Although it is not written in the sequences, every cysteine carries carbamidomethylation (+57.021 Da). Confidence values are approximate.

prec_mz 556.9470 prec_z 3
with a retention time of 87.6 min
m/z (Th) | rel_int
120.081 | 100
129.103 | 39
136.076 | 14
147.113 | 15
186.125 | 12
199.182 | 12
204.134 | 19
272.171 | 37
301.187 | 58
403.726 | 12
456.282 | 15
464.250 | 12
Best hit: DKVLPDFNEFYPGK
Confidence: good
Modified residues: none; Theoretical neutral mass: 1667.8195 Da; Mass error: -0.2 ppm; Explained intensity: 82%; Cleavages seen: 5 of 13; Stretches of unproven order: D1-L4, P5-F10
Fragment annotation: y1 147.11 | y2 204.13 | y3 301.19 | y4 464.25 | b4 456.28 | y1-H2O 129.10 | y2-H2O 186.13 | Imm-F 120.08 | Imm-Y 136.08

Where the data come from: This one is from Microbacterium sp. LEw-1055. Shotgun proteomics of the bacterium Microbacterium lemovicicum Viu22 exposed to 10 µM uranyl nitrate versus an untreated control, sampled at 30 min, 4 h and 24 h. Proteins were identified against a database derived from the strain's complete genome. Conditions of this sample: strain: Viu22. Proteins were proteolysed with trypsin. The mass spectrometer used for acquisition was Q Exactive HF.